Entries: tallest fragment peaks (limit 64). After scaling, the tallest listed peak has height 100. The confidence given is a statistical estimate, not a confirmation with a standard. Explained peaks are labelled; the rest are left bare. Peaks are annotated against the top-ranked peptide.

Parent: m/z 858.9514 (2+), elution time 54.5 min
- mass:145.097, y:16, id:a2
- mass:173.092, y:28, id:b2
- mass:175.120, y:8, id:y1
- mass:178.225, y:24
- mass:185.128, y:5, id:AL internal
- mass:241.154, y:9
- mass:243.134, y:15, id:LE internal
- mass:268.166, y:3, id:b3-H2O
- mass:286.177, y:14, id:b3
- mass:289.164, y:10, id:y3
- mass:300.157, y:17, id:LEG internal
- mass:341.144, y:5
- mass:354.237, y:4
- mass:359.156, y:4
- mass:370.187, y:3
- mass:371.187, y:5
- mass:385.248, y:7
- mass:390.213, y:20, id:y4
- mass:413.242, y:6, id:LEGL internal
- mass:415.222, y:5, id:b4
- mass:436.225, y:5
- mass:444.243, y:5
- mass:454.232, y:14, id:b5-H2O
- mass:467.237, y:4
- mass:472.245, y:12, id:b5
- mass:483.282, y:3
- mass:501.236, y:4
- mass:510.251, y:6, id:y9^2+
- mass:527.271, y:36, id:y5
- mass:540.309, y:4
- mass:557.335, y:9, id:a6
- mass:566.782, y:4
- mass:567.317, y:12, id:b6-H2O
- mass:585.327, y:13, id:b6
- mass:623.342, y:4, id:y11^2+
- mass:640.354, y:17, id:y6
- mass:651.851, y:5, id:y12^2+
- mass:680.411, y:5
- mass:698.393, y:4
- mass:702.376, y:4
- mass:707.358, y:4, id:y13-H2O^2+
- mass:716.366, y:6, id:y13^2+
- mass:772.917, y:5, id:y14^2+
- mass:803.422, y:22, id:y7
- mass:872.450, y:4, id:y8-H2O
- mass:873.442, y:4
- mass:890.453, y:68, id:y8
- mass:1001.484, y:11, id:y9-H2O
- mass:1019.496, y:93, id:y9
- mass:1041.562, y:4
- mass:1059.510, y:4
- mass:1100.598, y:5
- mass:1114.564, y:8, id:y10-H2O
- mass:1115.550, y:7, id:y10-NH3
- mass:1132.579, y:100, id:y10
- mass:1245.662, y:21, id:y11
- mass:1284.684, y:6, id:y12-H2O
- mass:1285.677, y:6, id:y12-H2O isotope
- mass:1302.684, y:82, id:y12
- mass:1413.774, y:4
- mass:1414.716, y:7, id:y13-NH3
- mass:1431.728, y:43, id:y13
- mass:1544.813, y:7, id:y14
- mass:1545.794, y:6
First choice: TALEGLLESYIHTGGR
Confidence in the match: 0.80
Runners-up: TAIEGLLESYIHTGGR, 0.20
These differ only by I and L, which have the same mass.
Neutral mass: 1715.888 Da

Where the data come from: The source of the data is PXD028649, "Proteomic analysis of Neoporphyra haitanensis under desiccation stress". Taxon: Pyropia haitanensis. Conditions of this sample: material: thalli; treatment: desiccation to 5% relative water content. Digestion: trypsin. Fragmentation by HCD; spectra measured on Orbitrap Fusion Lumos.